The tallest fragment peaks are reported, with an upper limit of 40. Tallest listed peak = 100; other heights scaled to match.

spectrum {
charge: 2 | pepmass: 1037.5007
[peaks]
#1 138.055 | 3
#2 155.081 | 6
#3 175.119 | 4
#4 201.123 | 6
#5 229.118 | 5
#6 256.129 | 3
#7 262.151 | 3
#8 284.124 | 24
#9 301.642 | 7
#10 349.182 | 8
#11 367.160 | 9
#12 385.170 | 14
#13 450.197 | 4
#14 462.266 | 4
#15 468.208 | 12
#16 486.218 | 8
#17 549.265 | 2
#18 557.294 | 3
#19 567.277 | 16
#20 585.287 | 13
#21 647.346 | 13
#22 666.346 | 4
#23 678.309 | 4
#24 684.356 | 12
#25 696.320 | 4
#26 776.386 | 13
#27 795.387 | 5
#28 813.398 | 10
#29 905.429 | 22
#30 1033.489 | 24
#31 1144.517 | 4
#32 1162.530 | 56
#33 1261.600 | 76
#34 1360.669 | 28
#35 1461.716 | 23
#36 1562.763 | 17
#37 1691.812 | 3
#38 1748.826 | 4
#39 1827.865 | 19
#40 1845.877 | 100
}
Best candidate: VEPGETTVVEQEEGGALSSR [confident, 99%]
PTMs: none | Molecular formula: C85H140N24O36 | Precursor error: +0.3 ppm | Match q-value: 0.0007 | Source protein: Adipocyte enhancer-binding protein 1 isoform X1 (aebp1.S, A0A1L8GRV7) | Residues: 54-73 | Observed mass: 2072.987 Da | Order not shown by the fragments: V1-E2, G14-A16
Matched peaks:
175.119 → y1
262.151 → y2
349.182 → y3
462.266 → y4
647.346 → y7
776.386 → y8
905.429 → y9
1033.489 → y10
1162.530 → y11
1261.600 → y12
1360.669 → y13
1461.716 → y14
1562.763 → y15
1691.812 → y16
1748.826 → y17
1845.877 → y18
229.118 → b2
813.398 → b8
1144.517 → y11-18
1827.865 → y18-18
696.320 → b7-18
795.387 → b8-18
201.123 → a2
155.081 → int. PG
284.124 → int. EPG
385.170 → int. PGET
486.218 → int. VEQE
585.287 → int. PGETTV

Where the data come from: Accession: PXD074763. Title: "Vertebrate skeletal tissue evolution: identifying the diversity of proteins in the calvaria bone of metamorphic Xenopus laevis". Sample from Xenopus laevis. Sample details: material: calvaria bone (frontoparietal); time: stage NF60 (metamorphic tadpole). Enzyme used for proteolysis: trypsin. Mass spectrometer: Q Exactive HF-X. The peak lists were processed by MaxQuant, which moves fragments of known charge to their 1+ m/z.